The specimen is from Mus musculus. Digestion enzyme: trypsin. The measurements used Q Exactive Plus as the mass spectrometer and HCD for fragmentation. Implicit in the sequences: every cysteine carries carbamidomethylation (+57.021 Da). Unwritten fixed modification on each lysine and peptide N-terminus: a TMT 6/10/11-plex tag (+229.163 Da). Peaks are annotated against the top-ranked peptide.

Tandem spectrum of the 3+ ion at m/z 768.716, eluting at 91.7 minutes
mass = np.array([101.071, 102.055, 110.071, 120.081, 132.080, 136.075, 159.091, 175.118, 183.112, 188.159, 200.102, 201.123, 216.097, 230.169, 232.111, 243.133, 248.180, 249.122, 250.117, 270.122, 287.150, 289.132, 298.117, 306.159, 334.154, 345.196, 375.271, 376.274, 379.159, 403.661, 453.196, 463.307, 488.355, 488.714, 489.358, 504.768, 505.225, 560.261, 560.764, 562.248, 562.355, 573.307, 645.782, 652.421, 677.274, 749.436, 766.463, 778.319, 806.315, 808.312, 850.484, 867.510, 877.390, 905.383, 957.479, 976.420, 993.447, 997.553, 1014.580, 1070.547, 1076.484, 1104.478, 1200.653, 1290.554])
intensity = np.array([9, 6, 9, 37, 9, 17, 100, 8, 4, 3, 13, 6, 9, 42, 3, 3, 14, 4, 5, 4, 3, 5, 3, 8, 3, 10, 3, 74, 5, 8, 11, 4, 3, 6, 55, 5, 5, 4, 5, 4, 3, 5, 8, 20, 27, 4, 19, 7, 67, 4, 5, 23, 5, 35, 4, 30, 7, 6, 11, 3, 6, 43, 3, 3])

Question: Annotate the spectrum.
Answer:
101.07  imm Q
102.06  imm E
120.08  imm F
136.08  imm Y
159.09  imm W
200.10  internal AQ
216.10  internal TN
230.17  tag ion
249.12  internal FT
306.16  internal WF-CO
334.15  internal WF
345.20  b1
376.27  y1
379.16  internal TNY
489.36  y2
505.23  b2
562.25  b3
652.42  y3
677.27  b4
749.44  y4-NH3
766.46  y4
778.32  a5
806.32  b5
850.48  y5-NH3
867.51  y5
877.39  a6
905.38  b6
976.42  b7
997.55  y6-NH3
1014.58  y6
1076.48  a8
1104.48  b8
1200.65  y7
1290.55  b9

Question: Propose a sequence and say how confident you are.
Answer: DCGDEVAQWFTNYLK
ID confidence: 0.99
Competing matches: none

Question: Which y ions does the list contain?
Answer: y1, y2, y3, y4, y5, y6 and y7.

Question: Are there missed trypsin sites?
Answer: Missed sites: 0.

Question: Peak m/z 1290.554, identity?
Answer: That's b9 at m/z 1290.554, in other words the first 9 residues (DCGDEVAQW), charge 1+.